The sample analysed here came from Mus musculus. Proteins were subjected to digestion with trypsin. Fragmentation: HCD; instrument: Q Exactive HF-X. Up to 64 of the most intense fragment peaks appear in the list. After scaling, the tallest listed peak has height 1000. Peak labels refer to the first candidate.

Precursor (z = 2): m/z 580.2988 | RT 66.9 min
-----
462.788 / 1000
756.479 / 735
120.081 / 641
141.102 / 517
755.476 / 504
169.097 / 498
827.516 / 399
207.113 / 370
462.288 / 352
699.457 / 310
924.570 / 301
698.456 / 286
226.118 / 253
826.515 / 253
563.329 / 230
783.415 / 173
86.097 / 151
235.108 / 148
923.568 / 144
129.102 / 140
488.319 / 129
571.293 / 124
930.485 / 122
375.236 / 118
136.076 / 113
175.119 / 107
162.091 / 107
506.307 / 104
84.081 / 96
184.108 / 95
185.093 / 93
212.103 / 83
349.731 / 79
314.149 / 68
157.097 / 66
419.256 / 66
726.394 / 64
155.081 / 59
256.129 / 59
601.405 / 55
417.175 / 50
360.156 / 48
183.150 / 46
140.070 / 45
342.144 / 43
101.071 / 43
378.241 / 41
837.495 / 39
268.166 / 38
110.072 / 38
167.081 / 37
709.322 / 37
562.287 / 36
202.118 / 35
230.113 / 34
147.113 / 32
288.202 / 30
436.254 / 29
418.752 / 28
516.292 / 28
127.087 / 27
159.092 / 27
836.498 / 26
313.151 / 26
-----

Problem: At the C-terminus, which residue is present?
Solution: Phenylalanine, symbol F.

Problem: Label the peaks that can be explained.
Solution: {"y4": 506.307, "y5": 563.329, "y6": 726.394, "y7": 783.415, "y8": 930.485, "b2": 230.113, "b2-H2O": 212.103, "b3-NH3": 360.156, "b4-NH3": 417.175, "a1": 101.071, "a2": 202.118, "parent-H2O 2+": 571.293, "immonium L/I": 86.097, "immonium F": 120.081, "immonium Y": 136.076}

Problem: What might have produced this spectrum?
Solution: QTFGYGARLF
Estimated confidence: 99%
Probable co-eluting peptide: FSPAGPILSIR/2 at m/z 579.34, with y1 175.119, b2 235.108, y2 288.202, y3 375.236, y4 488.319, y5 601.405, y6 698.456, y7 755.476, y8 826.515, y9 923.568